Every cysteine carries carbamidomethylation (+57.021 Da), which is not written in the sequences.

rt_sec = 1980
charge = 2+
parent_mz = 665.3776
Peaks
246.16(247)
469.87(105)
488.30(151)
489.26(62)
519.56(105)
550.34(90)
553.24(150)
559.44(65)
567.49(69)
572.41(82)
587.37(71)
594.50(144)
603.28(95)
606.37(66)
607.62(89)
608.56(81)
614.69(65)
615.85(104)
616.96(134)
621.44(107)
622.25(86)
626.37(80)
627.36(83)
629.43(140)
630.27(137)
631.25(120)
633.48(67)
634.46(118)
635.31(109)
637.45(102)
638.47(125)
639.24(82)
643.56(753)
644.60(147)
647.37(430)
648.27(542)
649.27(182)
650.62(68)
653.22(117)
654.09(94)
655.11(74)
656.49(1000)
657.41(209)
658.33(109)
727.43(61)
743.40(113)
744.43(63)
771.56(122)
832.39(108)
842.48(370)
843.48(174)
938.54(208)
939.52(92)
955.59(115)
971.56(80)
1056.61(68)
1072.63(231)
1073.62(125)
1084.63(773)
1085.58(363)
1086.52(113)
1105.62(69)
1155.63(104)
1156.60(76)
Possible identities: {"TRTEALAVLEAR": "high, 99%"}
Formula: C56H100N18O19
Matched intensity: 44%
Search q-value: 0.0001
Source protein: NUA/TPR/MLP1-2-like domain-containing protein (CHLRE_11g468356v5, A0A2K3D847)
Location: 832-843
Neutral mass: 1328.741 Da
Labelled peaks:
  246.16 y2 +AR
  587.37 y5 +VLE
  771.56 y7 +LA
  842.48 y8 +A
  971.56 y9 +E
  1072.63 y10 +T
  559.44 b5
  743.40 b7 +LA
  955.59 b9 +VL
  1084.63 b10 +E
  1155.63 b11 +A
  938.54 b9-17
  1056.61 a10
  488.30 b4 or y4
  656.49 prec-18(2+)
  744.43 b7+i
  843.48 y8+i
  939.52 b9-17+i
  1073.62 y10+i
  1085.58 b10+i
  1156.60 b11+i

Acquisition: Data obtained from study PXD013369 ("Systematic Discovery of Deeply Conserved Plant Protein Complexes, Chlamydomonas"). In terms of species, the sample is from Chlamydomonas reinhardtii. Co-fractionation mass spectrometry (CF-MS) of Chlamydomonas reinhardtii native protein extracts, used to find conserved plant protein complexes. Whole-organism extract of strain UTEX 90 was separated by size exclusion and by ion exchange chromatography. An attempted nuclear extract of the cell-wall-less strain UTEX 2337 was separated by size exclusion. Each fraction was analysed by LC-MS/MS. The sample: run type: fraction series; material: whole cells; fraction: 50. Proteins were subjected to digestion with trypsin. Fragmentation by CID. Fragments were measured at unit resolution, so match them within 0.5 m/z.